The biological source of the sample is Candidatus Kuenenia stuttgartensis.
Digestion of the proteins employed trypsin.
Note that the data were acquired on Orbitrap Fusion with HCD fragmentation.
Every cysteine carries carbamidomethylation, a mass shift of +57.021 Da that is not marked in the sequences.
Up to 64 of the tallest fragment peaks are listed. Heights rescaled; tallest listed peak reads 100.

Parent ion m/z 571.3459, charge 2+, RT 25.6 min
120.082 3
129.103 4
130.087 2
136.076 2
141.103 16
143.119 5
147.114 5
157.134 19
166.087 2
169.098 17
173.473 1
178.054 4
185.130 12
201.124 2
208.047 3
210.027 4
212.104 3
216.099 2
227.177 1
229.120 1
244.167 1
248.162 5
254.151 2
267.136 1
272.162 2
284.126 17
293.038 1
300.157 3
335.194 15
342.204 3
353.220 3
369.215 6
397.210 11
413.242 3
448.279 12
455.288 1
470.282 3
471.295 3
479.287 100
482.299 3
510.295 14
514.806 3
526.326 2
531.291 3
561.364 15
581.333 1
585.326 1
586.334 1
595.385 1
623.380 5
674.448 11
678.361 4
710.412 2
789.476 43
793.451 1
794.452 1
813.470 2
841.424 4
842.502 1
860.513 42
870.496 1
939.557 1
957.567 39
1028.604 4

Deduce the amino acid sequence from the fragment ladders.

Precursor: m/z 571.3459; charge: 2+; neutral mass: 1140.677 Da.

y ladder, starting at 19.018 for water plus a proton, read from the C-terminus:
y1 147.114: +128.096 = K
y2 248.162: +101.048 = T
y3 335.194: +87.032 = S
y4 448.279: +113.085 = L/I
y5 561.364: +113.085 = L/I
y6 674.448: +113.084 = L/I
y7 789.476: +115.028 = D
y8 860.513: +71.037 = A
y9 957.567: +97.054 = P
y10 1028.604: +71.037 = A
Gap from the last y ion to MH+: 113.08 = L/I

b ions in order from the N-terminus, measured from a proton (1.007):
b2 185.130: +184.123 = perhaps A + L/I (order unknown)
b4 353.220: +168.090 = perhaps A + P (order unknown)
b6 581.333: +228.113 = perhaps D + L/I, or E + V, or M + P (order unknown)

Assigned peptide IAPADILISTK, theoretical mass 1140.675 Da. The steps do not tell L from I, so the letters chosen there are not shown by the ladders.

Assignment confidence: near certain, 99%
Identified fragments:
* 129.103 = y1-H2O
* 130.087 = y1-NH3
* 141.103 = internal-AP-CO
* 147.114 = y1
* 157.134 = a2
* 169.098 = internal-AP
* 185.130 = b2
* 201.124 = internal-IS
* 227.177 = internal-IL
* 229.120 = internal-DI
* 248.162 = y2
* 284.126 = internal-PAD
* 300.157 = internal-ADI
* 335.194 = y3
* 342.204 = internal-DIL
* 353.220 = b4
* 397.210 = internal-PADI
* 413.242 = internal-ADIL
* 448.279 = y4
* 455.288 = internal-DILI
* 470.282 = y9-H2O^2+
* 479.287 = y9^2+
* 510.295 = internal-PADIL
* 514.806 = y10^2+
* 561.364 = y5
* 581.333 = b6
* 623.380 = internal-PADILI
* 674.448 = y6
* 789.476 = y7
* 842.502 = y8-H2O
* 860.513 = y8
* 939.557 = y9-H2O
* 957.567 = y9
* 1028.604 = y10